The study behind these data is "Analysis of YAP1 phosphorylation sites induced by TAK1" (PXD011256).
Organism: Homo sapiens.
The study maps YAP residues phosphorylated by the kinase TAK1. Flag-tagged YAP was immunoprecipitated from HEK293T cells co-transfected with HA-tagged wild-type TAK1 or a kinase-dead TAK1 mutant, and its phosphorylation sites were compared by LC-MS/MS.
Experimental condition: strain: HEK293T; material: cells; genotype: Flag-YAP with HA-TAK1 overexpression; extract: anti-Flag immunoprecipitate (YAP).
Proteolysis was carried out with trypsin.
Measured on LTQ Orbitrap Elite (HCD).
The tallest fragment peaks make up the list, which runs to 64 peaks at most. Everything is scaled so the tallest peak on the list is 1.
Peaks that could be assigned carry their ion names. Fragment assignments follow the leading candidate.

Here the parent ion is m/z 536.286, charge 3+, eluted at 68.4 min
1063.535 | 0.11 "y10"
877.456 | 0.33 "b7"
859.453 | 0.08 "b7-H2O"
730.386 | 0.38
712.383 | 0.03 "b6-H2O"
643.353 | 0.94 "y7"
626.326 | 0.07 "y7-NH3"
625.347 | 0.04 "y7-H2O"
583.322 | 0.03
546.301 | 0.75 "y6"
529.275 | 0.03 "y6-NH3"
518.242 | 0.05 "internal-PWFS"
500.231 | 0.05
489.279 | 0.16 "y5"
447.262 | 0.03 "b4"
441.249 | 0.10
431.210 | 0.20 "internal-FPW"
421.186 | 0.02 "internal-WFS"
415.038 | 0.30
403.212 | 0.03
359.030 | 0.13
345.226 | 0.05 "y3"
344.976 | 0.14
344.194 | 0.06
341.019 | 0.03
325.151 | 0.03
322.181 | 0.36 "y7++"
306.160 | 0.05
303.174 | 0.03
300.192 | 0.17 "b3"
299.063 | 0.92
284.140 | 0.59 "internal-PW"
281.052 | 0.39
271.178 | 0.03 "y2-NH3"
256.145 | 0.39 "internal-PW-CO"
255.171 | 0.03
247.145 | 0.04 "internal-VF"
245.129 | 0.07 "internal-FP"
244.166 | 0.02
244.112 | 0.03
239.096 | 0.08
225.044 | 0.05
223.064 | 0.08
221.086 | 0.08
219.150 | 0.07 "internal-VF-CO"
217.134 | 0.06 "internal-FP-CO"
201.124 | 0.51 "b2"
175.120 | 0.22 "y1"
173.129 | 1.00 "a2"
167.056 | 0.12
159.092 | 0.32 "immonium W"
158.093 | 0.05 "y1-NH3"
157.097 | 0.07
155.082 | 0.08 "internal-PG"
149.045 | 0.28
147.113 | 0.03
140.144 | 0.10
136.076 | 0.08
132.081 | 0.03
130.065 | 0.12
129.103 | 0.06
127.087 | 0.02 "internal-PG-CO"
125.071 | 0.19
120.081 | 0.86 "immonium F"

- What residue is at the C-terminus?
  R (arginine).

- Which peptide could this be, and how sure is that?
  SLVFPWFSPGGSGLR (firm, 99%)

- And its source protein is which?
  Twinkle mtDNA helicase (TWNK, Q96RR1), residues 203 to 217.

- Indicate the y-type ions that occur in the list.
  y1, y3, y5, y6, y7 and y10.